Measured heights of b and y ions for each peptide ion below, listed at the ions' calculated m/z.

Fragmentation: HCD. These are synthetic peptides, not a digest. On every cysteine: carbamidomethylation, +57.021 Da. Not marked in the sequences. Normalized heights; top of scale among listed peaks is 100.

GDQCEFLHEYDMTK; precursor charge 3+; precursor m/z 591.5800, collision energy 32
Peak: 147.113 / 15 [y(1)]
Peak: 173.056 / 9 [b(2)]
Peak: 248.160 / 5 [y(2)]
Peak: 301.114 / 2 [b(3)]
Peak: 329.149 / 2 [y(5)^2]
Peak: 379.201 / 6 [y(3)]
Peak: 461.145 / 1 [b(4)]
Peak: 462.200 / 12 [y(7)^2]
Peak: 494.228 / 3 [y(4)]
Peak: 518.742 / 5 [y(8)^2]
Peak: 592.276 / 100 [y(9)^2]
Peak: 656.798 / 5 [y(10)^2]
Peak: 657.291 / 11 [y(5)]
Peak: 736.813 / 8 [y(11)^2]
Peak: 786.334 / 6 [y(6)]
Peak: 858.356 / 1 [y(13)^2]
Peak: 923.393 / 5 [y(7)]
Peak: 1036.477 / 2 [y(8)]
Peak: 1183.545 / 5 [y(9)]
Peak: 1312.588 / 1 [y(10)]
Peak: 1394.532 / 1 [b(11)]

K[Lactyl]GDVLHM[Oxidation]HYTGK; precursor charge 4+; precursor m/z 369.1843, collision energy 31
Peak: 147.113 / 51 [y(1)]
Peak: 204.134 / 55 [y(2)]
Peak: 234.626 / 41 [y(4)^2]
Peak: 258.145 / 25 [b(2)]
Peak: 293.166 / 1 [b(5)^2]
Peak: 297.138 / 19 [y(7)^3]
Peak: 303.156 / 7 [y(5)^2]
Peak: 305.182 / 100 [y(3)]
Peak: 334.832 / 3 [y(8)^3]
Peak: 336.164 / 22 [b(8)^3]
Peak: 361.695 / 11 [b(6)^2]
Peak: 367.855 / 10 [y(9)^3]
Peak: 373.172 / 71 [b(3)]
Peak: 376.673 / 23 [y(6)^2]
Peak: 390.518 / 3 [b(9)^3]
Peak: 406.197 / 18 [y(10)^3]
Peak: 424.201 / 1 [b(10)^3]
Peak: 425.205 / 45 [y(11)^3]
Peak: 435.213 / 10 [b(7)^2]
Peak: 443.208 / 4 [b(11)^3]
Peak: 445.203 / 63 [y(7)^2]
Peak: 468.245 / 26 [y(4)]
Peak: 472.240 / 64 [b(4)]
Peak: 501.745 / 32 [y(8)^2]
Peak: 503.742 / 28 [b(8)^2]
Peak: 551.279 / 15 [y(9)^2]
Peak: 585.274 / 1 [b(9)^2]
Peak: 585.324 / 7 [b(5)]
Peak: 605.304 / 16 [y(5)]
Peak: 608.793 / 2 [y(10)^2]
Peak: 635.798 / 2 [b(10)^2]
Peak: 722.383 / 9 [b(6)]
Peak: 752.340 / 12 [y(6)]
Peak: 869.419 / 1 [b(7)]

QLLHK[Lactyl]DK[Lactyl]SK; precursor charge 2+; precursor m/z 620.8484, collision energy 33
Peak: 147.113 / 100 [y(1)]
Peak: 234.145 / 23 [y(2)]
Peak: 242.150 / 15 [b(2)]
Peak: 434.261 / 14 [y(3)]
Peak: 443.735 / 41 [y(6)^2]
Peak: 500.277 / 28 [y(7)^2]
Peak: 549.288 / 20 [y(4)]
Peak: 749.404 / 40 [y(5)]
Peak: 886.463 / 39 [y(6)]
Peak: 999.547 / 32 [y(7)]
Peak: 1094.584 / 15 [b(8)]

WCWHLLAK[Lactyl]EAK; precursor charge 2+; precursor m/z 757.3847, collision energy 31
Peak: 147.113 / 94 [y(1)]
Peak: 218.150 / 56 [y(2)]
Peak: 347.193 / 43 [y(3)]
Peak: 448.715 / 4 [b(6)^2]
Peak: 491.290 / 31 [y(8)^2]
Peak: 533.197 / 4 [b(3)]
Peak: 547.309 / 23 [y(4)]
Peak: 584.330 / 33 [y(9)^2]
Peak: 618.346 / 55 [y(5)]
Peak: 731.430 / 23 [y(6)]
Peak: 844.514 / 100 [y(7)]
Peak: 981.573 / 17 [y(8)]

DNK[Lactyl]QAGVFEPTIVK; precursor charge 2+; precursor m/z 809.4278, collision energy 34
Peak: 147.113 / 20 [y(1)]
Peak: 230.077 / 19 [b(2)]
Peak: 246.181 / 24 [y(2)]
Peak: 359.265 / 9 [y(3)]
Peak: 430.193 / 89 [b(3)]
Peak: 460.313 / 4 [y(4)]
Peak: 557.366 / 100 [y(5)]
Peak: 558.252 / 5 [b(4)]
Peak: 629.289 / 9 [b(5)]
Peak: 686.408 / 11 [y(6)]
Peak: 833.477 / 41 [y(7)]
Peak: 932.545 / 9 [y(8)]
Peak: 989.567 / 51 [y(9)]
Peak: 1060.604 / 53 [y(10)]
Peak: 1188.662 / 16 [y(11)]

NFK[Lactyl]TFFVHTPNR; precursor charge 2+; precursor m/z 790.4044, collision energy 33
Peak: 175.119 / 100 [y(1)]
Peak: 386.215 / 49 [y(3)]
Peak: 462.235 / 55 [b(3)]
Peak: 487.262 / 31 [y(4)]
Peak: 624.321 / 40 [y(5)]
Peak: 723.390 / 25 [y(6)]
Peak: 870.458 / 35 [y(7)]
Peak: 1017.526 / 53 [y(8)]
Peak: 1118.574 / 98 [y(9)]
Peak: 1318.690 / 44 [y(10)]

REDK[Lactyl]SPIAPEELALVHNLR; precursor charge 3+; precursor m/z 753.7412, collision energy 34
Peak: 175.119 / 13 [y(1)]
Peak: 270.156 / 8 [y(4)^2]
Peak: 288.203 / 13 [y(2)]
Peak: 301.151 / 2 [b(4)^2]
Peak: 319.690 / 2 [y(5)^2]
Peak: 344.667 / 7 [b(5)^2]
Peak: 376.232 / 5 [y(6)^2]
Peak: 393.193 / 16 [b(6)^2]
Peak: 401.178 / 9 [b(3)]
Peak: 402.246 / 11 [y(3)]
Peak: 411.751 / 6 [y(7)^2]
Peak: 449.735 / 4 [b(7)^2]
Peak: 468.293 / 3 [y(8)^2]
Peak: 485.254 / 3 [b(8)^2]
Peak: 532.814 / 3 [y(9)^2]
Peak: 533.780 / 2 [b(9)^2]
Peak: 539.305 / 37 [y(4)]
Peak: 601.294 / 7 [b(4)]
Peak: 638.373 / 34 [y(5)]
Peak: 645.862 / 21 [y(11)^2]
Peak: 662.823 / 7 [b(11)^2]
Peak: 681.380 / 3 [y(12)^2]
Peak: 688.326 / 46 [b(5)]
Peak: 719.365 / 4 [b(12)^2]
Peak: 751.457 / 42 [y(6)]
Peak: 754.883 / 2 [b(13)^2]
Peak: 822.494 / 54 [y(7)]
Peak: 898.463 / 39 [b(7)]
Peak: 935.578 / 25 [y(8)]
Peak: 969.500 / 100 [b(8)]
Peak: 987.536 / 68 [y(17)^2]
Peak: 1064.621 / 20 [y(9)]
Peak: 1193.664 / 14 [y(10)]
Peak: 1195.595 / 7 [b(10)]
Peak: 1290.716 / 52 [y(11)]
Peak: 1324.638 / 17 [b(11)]
Peak: 1361.754 / 13 [y(12)]
Peak: 1437.722 / 2 [b(12)]
Peak: 1508.759 / 3 [b(13)]

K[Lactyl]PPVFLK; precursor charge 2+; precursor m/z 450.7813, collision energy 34
Peak: 147.113 / 39 [y(1)]
Peak: 260.197 / 18 [y(2)]
Peak: 298.176 / 19 [b(2)]
Peak: 302.197 / 8 [y(5)^2]
Peak: 350.723 / 38 [y(6)^2]
Peak: 395.229 / 5 [b(3)]
Peak: 407.265 / 31 [y(3)]
Peak: 494.297 / 12 [b(4)]
Peak: 506.334 / 9 [y(4)]
Peak: 603.386 / 84 [y(5)]
Peak: 641.366 / 14 [b(5)]
Peak: 700.439 / 100 [y(6)]
Peak: 754.450 / 2 [b(6)]